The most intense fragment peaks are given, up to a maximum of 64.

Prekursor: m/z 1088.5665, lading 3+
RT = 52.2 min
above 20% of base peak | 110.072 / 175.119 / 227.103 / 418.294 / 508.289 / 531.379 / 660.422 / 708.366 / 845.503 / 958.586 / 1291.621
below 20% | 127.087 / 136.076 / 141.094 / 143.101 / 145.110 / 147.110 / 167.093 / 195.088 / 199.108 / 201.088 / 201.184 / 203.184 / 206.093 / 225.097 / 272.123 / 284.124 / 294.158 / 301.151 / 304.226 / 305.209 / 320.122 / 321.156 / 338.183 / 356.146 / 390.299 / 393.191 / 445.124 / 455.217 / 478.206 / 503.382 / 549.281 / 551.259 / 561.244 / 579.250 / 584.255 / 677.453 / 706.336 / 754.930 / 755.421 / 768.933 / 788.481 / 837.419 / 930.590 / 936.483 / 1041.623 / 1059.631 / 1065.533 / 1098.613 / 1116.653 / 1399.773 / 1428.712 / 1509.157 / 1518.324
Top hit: [+304.2054]-LLEQGITGPEGHVLSHPEEVEAEAVYR
Confidence: 99%
Other candidates: n/a
Mods: an iTRAQ 8-plex tag on the N-terminus
Precursor error: -0.0 ppm
Cleavages seen: 18 of 26
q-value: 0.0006
Neutral mass: 3262.678 Da
Annotated peaks: 110.07 [imm(H)]; 136.08 [imm(Y)]; 167.09 [int GH-CO]; 175.12 [y1]; 195.09 [int GH]; 199.11 [int PE-CO]; 201.09 [int EA]; 225.10 [int SH]; 227.10 [int PE]; 272.12 [int AEA]; 284.12 [int GPE]; 294.16 [int GHV]; 305.21 [tag ion]; 321.16 [y2-NH3]; 338.18 [y2]; 356.15 [int PEE]; 390.30 [a1]; 418.29 [b1]; 455.22 [int PEEV]; 503.38 [a2]; 508.29 [y4]; 531.38 [b2]; 584.26 [int PEEVE]; 660.42 [b3]; 706.34 [y12-NH3^2]; 708.37 [y6]; 768.93 [b12^2]; 788.48 [b4]; 837.42 [y7]; 845.50 [b5]; 930.59 [a6]; 936.48 [y8]; 958.59 [b6]; 1041.62 [b7-H2O]; 1059.63 [b7]; 1065.53 [y9]; 1116.65 [b8]; 1291.62 [y11]; 1399.77 [b11]

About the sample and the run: Origin (species): Rattus rattus. Recorded for this sample: material: INS-1E insulinoma cells; strain: INS-1E. Peptides were generated by digestion with trypsin. Mass spectrometer: LTQ Orbitrap Velos. Fragmentation method: HCD.